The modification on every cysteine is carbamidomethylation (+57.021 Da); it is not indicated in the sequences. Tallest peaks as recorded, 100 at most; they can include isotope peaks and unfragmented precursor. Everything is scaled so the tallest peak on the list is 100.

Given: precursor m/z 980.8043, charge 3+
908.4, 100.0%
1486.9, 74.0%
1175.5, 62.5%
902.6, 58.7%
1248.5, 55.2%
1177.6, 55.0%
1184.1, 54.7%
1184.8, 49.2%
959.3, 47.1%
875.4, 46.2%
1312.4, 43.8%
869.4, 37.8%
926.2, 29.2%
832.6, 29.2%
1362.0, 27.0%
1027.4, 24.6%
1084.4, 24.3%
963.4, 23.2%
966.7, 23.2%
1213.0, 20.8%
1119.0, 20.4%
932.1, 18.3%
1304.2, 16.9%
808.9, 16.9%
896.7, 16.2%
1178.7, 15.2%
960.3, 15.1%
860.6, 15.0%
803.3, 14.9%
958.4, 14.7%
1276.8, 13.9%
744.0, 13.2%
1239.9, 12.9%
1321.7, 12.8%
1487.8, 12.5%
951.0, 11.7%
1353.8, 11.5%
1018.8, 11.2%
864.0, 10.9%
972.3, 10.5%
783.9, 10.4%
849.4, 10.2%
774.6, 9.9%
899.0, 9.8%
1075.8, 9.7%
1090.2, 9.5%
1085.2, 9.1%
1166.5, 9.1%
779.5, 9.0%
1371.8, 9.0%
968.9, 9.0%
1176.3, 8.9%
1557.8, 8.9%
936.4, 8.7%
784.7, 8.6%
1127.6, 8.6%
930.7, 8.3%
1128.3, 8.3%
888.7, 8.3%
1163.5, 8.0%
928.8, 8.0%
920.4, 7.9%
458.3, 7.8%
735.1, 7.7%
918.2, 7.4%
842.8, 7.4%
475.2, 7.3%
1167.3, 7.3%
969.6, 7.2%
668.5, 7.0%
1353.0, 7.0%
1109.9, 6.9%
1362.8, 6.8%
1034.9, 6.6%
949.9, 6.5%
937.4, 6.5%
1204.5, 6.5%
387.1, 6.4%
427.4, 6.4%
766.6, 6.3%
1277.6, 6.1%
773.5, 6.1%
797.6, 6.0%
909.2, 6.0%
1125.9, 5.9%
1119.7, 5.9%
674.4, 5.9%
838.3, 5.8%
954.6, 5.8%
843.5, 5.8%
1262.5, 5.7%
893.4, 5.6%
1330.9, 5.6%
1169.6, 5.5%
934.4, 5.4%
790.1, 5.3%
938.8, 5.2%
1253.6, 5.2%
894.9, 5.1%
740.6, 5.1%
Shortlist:
1) QAVASFNQEGHAWALSHFANSIGAQVAE | 0.98
PTMs: none
Bonds covered: 13 of 27
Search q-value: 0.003
Source protein: Uncharacterized isochorismatase family protein PncA (pncA, O32091)
Protein's organism: Bacillus subtilis
Measured neutral mass: 2939.391 Da
Stretches of unproven order: Q1-V3, A4-H11, A12-S16, A27-E28
What each peak is: 774.6 [y8] | 808.9 [b23(3+)] | 832.6 [b24(3+)] | 849.4 [b16(2+)] | 875.4 [b25(3+)] | 888.7 [y9] | 908.4 [b26(3+)] | 918.2 [b17(2+)] | 932.1 [b27(3+) or y27-H2O(3+)] | 958.4 [b9-NH3] | 959.3 [y10] | 960.3 [y10 13C] | 1027.4 [b19(2+)] | 1084.4 [b20(2+)] | 1127.6 [b21(2+)] | 1169.6 [b11] | 1184.1 [b22(2+)] | 1213.0 [b23(2+)] | 1248.5 [b24(2+)] | 1312.4 [b25(2+)] | 1321.7 [y25(2+)] | 1362.0 [b26(2+)]

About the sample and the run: Organism: Bacillus subtilis subsp. subtilis str. 168. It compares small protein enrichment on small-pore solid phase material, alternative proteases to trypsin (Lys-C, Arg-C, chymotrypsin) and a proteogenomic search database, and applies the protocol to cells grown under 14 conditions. Conditions of this sample: strain: 168 trp+; material: cells; extract: Lys-C digest; method: LTQ Orbitrap Elite, CID. Digestion enzyme: trypsin. Ion dissociation was performed by CID. The fragment scans are low resolution (about ±0.5 m/z).